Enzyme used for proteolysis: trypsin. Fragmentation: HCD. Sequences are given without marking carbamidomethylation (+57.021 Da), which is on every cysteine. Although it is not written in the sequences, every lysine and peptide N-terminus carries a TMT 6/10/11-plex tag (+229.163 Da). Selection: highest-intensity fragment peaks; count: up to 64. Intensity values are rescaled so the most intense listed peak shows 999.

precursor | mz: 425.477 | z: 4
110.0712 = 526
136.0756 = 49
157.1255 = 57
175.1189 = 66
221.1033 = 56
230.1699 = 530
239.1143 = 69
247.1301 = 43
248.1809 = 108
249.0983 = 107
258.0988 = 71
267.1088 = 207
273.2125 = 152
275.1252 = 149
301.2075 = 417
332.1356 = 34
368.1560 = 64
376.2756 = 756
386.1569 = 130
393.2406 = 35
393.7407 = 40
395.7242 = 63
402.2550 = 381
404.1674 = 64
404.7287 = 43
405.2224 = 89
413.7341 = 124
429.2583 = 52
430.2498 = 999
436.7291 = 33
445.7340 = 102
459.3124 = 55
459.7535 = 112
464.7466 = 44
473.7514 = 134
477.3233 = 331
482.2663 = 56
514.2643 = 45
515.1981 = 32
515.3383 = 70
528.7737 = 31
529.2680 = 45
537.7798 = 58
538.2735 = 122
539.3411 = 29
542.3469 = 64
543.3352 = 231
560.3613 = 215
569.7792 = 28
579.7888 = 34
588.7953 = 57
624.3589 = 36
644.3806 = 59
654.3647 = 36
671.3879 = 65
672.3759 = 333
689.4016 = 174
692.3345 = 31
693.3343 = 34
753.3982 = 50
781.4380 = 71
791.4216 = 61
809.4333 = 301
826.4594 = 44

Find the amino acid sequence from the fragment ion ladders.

From precursor m/z 425.477 and charge 4+, the neutral mass comes to 1697.879 Da.

We read the y series from the C-terminus, starting from water plus a proton (19.018):
y1 376.2756: +357.2578 = K(+229.16)
y2 477.3233: +101.0477 = T
y3 624.3589: +147.0356 = M(+15.99)
y4 753.3982: +129.0393 = E
The gap from the last y ion to the whole peptide (MH+) is 945.49, which corresponds to a gap (residues unknown)

b ladder (N-terminus first), start = proton (1.007):
b1 301.2075: +300.2002 = A with the terminal +229.16
b2 430.2498: +129.0423 = E
b3 543.3352: +113.0854 = L/I
b4 672.3759: +129.0407 = E
b5 809.4333: +137.0574 = H

Given the precursor mass, the b ion at 809.4333 and the y ion at 753.3982 break bonds that are 137.06 apart: H

This spectrum was matched to AEIEHHEM[Oxidation]TK, which has a computed mass of 1697.881 Da. Telling L from I takes more than these masses.

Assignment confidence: 0.99
Fragment annotation:
b2: 430.25
y1: 376.28
tag ion: 230.17
imm H: 110.07
b1: 301.21
a2: 402.26
b4: 672.38
y2: 477.32
b5: 809.43
b3: 543.34
y3-CH4SO: 560.36
internal-EH: 267.11
y4-CH4SO: 689.40
a1: 273.21
internal-HH: 275.13
b6++: 473.75
internal-EHH-H2O: 386.16
y5-CH4SO++: 413.73
b7++: 538.27
internal-EH-H2O: 249.10
y5++: 445.73
b5++: 405.22
a5: 781.44
a3: 515.34
internal-EH-CO: 239.11
internal-EHH: 404.17
b5-H2O: 791.42
a4: 644.38
y6-CH4SO++: 482.27
y2-H2O: 459.31
y4: 753.40
y6++: 514.26
b7-H2O++: 529.27
b6-H2O++: 464.75
y5-CH4SO: 826.46
internal-HH-CO: 247.13
b4-H2O: 654.36
y3: 624.36
y5-H2O++: 436.73
y7-H2O++: 569.78